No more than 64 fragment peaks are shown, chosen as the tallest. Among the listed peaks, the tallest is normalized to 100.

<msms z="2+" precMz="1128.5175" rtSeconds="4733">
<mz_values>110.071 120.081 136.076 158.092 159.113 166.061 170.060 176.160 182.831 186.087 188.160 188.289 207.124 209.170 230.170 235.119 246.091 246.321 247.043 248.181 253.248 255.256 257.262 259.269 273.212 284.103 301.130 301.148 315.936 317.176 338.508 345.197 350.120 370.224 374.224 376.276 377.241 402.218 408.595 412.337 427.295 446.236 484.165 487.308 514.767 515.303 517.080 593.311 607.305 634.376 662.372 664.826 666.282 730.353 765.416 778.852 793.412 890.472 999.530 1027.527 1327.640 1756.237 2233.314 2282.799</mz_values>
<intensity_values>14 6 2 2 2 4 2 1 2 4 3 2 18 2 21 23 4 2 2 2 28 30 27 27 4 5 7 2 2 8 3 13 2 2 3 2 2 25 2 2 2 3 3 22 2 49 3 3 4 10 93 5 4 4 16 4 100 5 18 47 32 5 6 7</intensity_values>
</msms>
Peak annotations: 110.071 immonium H, 120.081 immonium F, 136.076 immonium Y, 158.092 internal NA-CO, 186.087 internal NA, 207.124 internal PH-CO, 230.170 whole tag, 235.119 internal PH, 246.091 internal NM, 301.130 internal WN, 301.148 internal NSV, 345.197 b1, 374.224 a2, 402.218 b2, 487.308 a3, 515.303 b3, 607.305 b8²⁺, 634.376 a4, 662.372 b4, 666.282 internal PHWNM, 765.416 a5, 793.412 b5, 890.472 b6, 999.530 a7, 1027.527 b7, 1327.640 b9
Interpretation: (+229.16)-DGIFMPHWNMNANSVMY - 99%
Modified residues: a TMT 6/10/11-plex tag on the N-terminus
Calculated mass: 2255.0165 Da
Error: +1.8 ppm
Cleavages seen: 9 of 16
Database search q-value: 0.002
Source protein: Cupin type-1 domain-containing protein (KIW84_032049, A0A9D4XTC5)
Taxon: Pisum sativum
Measured neutral mass: 2255.020 Da
Peptide ends: one end was not made by the enzyme

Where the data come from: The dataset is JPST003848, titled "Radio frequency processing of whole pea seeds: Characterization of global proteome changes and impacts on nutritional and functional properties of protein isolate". Species: Lathyrus oleraceus subsp. oleraceus. Recorded for this sample: material: seed protein isolate. Protein cleavage by trypsin. The data come from Q Exactive.